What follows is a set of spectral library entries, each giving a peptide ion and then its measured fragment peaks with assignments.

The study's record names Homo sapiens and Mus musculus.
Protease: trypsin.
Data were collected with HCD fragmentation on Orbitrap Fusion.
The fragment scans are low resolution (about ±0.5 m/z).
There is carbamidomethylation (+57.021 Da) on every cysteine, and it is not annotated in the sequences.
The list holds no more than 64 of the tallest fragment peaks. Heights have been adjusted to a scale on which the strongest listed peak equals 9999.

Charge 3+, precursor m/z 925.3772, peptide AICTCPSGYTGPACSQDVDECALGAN
BEGIN PEAKS
133.2   9999 "y1",
606.5   5698 "b5",
244.2   5610 "y3-NH3",
345.4   4455 "b3",
1010.7   4201 "b9",
1111.8   4160 "b10",
157.2   4008 "a2",
185.3   3657 "b2",
588.5   3481 "b5-H2O or y6-NH3",
357.3   3335 "y4-NH3",
405.3   2751,
1168.8   2593 "b11",
187.2   2451 "y2-NH3",
261.3   2358 "y3",
129.2   2275,
242.3   2250,
204.3   2134 "y2",
374.4   2091 "y4",
314.3   2037,
847.7   1993 "b8 or b16-H2O++",
262.2   1933,
171.3   1905,
790.5   1825 "b7",
245.2   1756,
873.7   1722,
463.4   1720,
717.5   1703 "y7-NH3",
446.4   1672 "b4",
1169.8   1638 "b11 M+1",
1011.7   1620 "b9 M+1",
545.4   1601,
136.2   1588 "imm(Y)",
983.7   1587,
1112.8   1575 "b10 M+1",
491.4   1514,
607.5   1499 "b5 M+1",
428.4   1494 "b4-H2O or y5-NH3",
659.5   1489,
445.5   1417 "y5",
731.6   1410,
702.5   1401,
232.3   1393,
402.4   1369,
749.6   1359,
476.4   1346,
358.3   1324,
1201.3   1324 "b22++",
891.6   1319,
243.2   1279,
385.3   1274,
488.5   1258,
848.5   1255,
590.4   1254,
377.4   1217,
849.6   1209,
331.3   1175,
1085.8   1169 "b20++",
703.6   1125,
313.3   1119,
1146.8   1091,
677.5   1074,
404.3   1059,
1156.2   1059,
386.4   1056
END PEAKS
Est. probability: 99%